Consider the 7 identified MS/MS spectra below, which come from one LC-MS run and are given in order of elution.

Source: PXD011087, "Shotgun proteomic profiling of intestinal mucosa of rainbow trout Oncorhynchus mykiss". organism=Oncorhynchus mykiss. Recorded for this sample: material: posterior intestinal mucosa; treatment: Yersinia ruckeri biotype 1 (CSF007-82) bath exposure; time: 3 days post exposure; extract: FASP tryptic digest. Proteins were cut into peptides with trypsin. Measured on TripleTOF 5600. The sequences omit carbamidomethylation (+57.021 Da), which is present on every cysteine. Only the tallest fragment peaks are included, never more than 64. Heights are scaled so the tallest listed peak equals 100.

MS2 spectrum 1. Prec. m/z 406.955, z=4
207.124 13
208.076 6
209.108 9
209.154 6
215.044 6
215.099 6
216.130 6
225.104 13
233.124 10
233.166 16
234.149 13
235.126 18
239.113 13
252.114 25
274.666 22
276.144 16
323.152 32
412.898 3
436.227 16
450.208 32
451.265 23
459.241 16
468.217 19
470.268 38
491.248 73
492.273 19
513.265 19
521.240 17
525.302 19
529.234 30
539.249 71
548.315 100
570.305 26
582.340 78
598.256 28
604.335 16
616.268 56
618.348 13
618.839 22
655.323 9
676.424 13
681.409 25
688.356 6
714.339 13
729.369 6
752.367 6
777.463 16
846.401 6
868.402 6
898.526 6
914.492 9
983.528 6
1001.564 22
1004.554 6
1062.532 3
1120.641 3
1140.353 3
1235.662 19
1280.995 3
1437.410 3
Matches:
  ACGTPHSHTKPYIR (prob. 0.90)
Matched peaks:
548.32  y(4)
539.25  b(10)^2
451.27  y(3)
1001.56  y(8)
274.67  y(4)^2
1235.66  y(10)
492.27  y(8)-H2O^2
777.46  y(6)
676.42  y(5)
983.53  y(8)-H2O
688.36  y(12)-H2O^2

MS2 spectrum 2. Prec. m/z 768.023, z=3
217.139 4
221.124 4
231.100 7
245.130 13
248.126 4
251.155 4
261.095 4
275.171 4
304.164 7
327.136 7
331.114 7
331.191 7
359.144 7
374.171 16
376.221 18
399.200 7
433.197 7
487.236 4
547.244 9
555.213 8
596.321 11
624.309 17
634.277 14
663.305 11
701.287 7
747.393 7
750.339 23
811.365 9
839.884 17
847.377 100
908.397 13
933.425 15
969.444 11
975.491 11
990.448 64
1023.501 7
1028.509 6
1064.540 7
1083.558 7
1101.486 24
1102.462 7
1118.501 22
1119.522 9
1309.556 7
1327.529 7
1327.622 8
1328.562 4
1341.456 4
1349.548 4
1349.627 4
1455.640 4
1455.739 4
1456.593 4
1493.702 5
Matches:
  LMELHGEGGGSSTAKPSGDDTGAK (prob. 0.90)
Protein match: Small ribosomal subunit protein eS1 (LOC110534513, A0A060Y7C6)
Matched peaks:
847.38  y(9)
750.34  y(8)
376.22  y(4)
624.31  b(5)
839.88  y(19)^2
374.17  b(3)
245.13  b(2)
908.40  y(20)^2
596.32  a(5)
663.31  y(7)
975.49  y(10)
811.37  y(18)^2
1028.51  y(11)-H2O
217.14  a(2)
275.17  y(3)

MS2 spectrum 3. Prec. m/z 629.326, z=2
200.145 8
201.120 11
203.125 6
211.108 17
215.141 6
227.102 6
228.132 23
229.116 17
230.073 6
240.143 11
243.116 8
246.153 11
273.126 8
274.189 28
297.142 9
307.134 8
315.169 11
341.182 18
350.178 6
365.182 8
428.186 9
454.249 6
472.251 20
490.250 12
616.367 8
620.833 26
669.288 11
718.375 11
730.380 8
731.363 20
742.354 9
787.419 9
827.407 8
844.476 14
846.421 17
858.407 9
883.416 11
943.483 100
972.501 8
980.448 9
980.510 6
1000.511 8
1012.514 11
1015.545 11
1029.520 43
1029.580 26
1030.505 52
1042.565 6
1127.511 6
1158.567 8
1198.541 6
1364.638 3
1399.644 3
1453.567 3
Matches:
  NLSPGAVETDVR (prob. 0.90)
Protein match: Coatomer subunit alpha (LOC110530568, A0A8C7RB55)
Matched peaks:
943.48  y(9)
1030.51  y(10)
274.19  y(2)
228.13  b(2)
472.25  y(9)^2
846.42  y(8)
211.11  b(2)-NH3
315.17  b(3)
718.38  y(6)
1012.51  y(10)-H2O

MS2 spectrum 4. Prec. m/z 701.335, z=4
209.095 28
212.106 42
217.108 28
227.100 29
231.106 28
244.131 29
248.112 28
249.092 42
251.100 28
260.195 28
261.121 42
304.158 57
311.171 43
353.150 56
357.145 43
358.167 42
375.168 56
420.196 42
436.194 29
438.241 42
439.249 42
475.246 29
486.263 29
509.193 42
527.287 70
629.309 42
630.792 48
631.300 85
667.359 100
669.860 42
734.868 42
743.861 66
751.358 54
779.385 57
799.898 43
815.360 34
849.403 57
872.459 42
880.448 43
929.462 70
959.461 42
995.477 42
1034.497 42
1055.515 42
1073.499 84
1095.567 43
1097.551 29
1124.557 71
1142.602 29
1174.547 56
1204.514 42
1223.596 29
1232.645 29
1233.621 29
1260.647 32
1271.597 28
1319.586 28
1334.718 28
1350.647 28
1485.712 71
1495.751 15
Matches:
  HQSEIRPGEPEPQIMDYQTQQYK (prob. 0.90)
Matched peaks:
1073.50  y(8)
1485.71  b(13)
353.15  b(3)
1174.55  b(20)-NH3^2
630.79  b(11)^2
799.90  b(14)^2
438.24  y(3)
995.48  b(17)-H2O^2
1034.50  b(9)
1204.51  y(9)
486.26  internal-SEIR
248.11  b(2)-H2O
1319.59  b(22)-H2O^2

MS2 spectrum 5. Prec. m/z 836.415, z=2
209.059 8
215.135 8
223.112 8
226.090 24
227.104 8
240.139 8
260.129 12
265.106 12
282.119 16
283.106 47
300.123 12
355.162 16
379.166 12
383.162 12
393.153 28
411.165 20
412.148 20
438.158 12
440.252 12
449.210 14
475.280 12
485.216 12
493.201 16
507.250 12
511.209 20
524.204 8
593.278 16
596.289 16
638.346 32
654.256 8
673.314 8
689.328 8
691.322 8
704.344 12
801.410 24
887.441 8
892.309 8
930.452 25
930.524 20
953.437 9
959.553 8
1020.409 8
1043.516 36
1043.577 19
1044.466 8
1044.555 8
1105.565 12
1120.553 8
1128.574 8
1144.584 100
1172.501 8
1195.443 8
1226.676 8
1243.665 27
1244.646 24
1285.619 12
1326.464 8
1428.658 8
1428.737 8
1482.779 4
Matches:
  ENGQVTIEYYSQLK (prob. 0.99)
Matched peaks:
1144.58  y(9)
283.11  b(3)-H2O
638.35  y(5)
1243.67  y(10)
930.45  y(7)
801.41  y(6)
412.15  b(4)-NH3
511.21  b(5)-NH3
411.17  b(4)-H2O
475.28  y(4)
1428.74  y(12)

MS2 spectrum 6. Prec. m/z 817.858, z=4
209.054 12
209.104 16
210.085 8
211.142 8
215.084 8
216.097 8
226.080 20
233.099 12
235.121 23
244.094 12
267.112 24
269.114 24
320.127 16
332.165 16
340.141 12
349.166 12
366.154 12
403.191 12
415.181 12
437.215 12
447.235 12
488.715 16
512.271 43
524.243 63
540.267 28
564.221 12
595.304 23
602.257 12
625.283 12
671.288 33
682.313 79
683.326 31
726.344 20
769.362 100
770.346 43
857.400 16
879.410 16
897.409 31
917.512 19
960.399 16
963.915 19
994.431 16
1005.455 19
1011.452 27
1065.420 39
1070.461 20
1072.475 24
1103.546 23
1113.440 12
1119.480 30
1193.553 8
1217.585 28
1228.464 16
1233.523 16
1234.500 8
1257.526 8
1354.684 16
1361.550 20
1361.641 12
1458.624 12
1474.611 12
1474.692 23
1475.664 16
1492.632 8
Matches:
  MTVAHMWFDNQIHEADTTENQSGTSFDR (prob. 0.99)
Matched peaks:
769.36  y(7)
682.31  y(6)
524.24  y(4)
671.29  b(6)
897.41  y(8)
1119.48  b(9)
540.27  b(5)
1011.45  y(9)
267.11  internal-HE
1361.55  b(11)
963.92  b(16)^2
1005.46  b(17)-H2O^2
209.10  internal-AH
332.17  b(3)
879.41  y(8)-H2O
994.43  y(9)-NH3
1233.52  b(10)
233.10  b(2)
244.09  internal-EN
437.22  y(3)
602.26  internal-HMWF
625.28  y(5)
215.08  b(2)-H2O
216.10  internal-QS

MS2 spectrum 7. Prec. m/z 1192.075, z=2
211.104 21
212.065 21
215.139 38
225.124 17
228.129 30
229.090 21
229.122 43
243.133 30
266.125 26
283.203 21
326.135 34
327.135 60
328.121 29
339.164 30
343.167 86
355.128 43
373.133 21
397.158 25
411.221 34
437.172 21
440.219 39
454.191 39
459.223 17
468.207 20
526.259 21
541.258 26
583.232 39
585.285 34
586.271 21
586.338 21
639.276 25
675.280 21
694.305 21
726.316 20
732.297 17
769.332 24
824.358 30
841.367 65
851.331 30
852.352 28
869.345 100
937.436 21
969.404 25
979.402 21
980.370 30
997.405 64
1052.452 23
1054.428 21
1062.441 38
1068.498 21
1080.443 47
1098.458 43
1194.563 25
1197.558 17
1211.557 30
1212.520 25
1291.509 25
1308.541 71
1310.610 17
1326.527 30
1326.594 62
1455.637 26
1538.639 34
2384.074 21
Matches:
  EENLDMHQTLDQTLLELNNL (prob. 0.90)
Protein match: Tropomyosin 2 (beta) (tpm2, A0A8C7PGQ9)
Matched peaks:
869.35  b(7)
343.17  y(3)-NH3
1308.54  b(11)-H2O
997.41  b(8)
1080.44  b(9)-H2O
229.12  y(2)-NH3
355.13  b(3)-H2O
1098.46  b(9)
583.23  b(5)-H2O
1538.64  b(13)-NH3
585.29  y(5)-NH3
980.37  b(8)-NH3
851.33  b(7)-H2O
1211.56  b(10)
769.33  b(13)-H2O^2
373.13  b(3)
979.40  b(8)-H2O
468.21  b(4)-H2O
732.30  b(6)